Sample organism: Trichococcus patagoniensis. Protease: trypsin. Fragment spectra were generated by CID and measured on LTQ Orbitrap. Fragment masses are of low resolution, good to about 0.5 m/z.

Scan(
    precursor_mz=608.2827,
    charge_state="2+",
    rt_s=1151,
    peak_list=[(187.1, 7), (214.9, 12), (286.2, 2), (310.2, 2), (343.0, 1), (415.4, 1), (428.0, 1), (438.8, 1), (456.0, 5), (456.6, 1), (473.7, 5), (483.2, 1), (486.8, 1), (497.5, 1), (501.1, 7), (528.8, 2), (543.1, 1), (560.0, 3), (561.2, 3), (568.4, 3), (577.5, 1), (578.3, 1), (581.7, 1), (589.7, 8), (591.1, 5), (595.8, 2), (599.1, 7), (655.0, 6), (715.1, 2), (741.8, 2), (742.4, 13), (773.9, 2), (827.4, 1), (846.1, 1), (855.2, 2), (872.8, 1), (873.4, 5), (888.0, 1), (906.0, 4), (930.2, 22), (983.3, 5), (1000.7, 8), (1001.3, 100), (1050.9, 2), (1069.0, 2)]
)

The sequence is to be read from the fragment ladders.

Precursor m/z = 608.2827, charge = 2+, neutral mass = 1214.551 Da.

y series (read from the C-terminus; start 19.018, water plus a proton):
y(n) 568.4: +549.4 = unidentified residues
y(n) 655.0: +86.6 = S
y(n) 742.4: +87.4 = S
y(n) 873.4: +131.0 = M
y(n) 930.2: +56.8 = G
y(n) 1001.3: +71.1 = A
Last y ion to whole peptide (MH+): 214.3 = a gap (could be D + V, or L/I + T, in either order)

Beginning at a proton (1.007), read the b ions from the N-terminus:
b2 214.9: +213.9 = a gap (could be D + V, or L/I + T, in either order)
b(n) 561.2: +346.3 = a gap (could be C(+57.02) + W, in either order)
b(n) 906.0: +344.8 = unidentified residues
Between the last b ion and the whole peptide (MH+ - H2O): 291.5 = a gap (could be C(+57.02) + M, or K/Q + Y, in either order)

Across the two ladders, b 906.0 to the complement of y 568.4: 257.8 = maybe E + E

That gives {213.9}AGMSS{257.8}{291.5}; these steps do not settle the rest.

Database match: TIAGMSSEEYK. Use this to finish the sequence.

Gap 213.9 -> TI (214.132)
Gap 257.8 -> EE (258.085)
Gap 291.5 -> YK (291.158)
The peptide's calculated mass is 1214.549 Da.

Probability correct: 0.99
Ion assignments: 187.1 a2 | 214.9 b2 | 456.0 b5-H2O | 501.1 y9++ | 561.2 b6 | 568.4 y4 | 599.1 precursor-H2O++ | 655.0 y5 | 742.4 y6 | 855.2 y7-H2O | 873.4 y7 | 906.0 b9 | 930.2 y8 | 983.3 y9-H2O | 1001.3 y9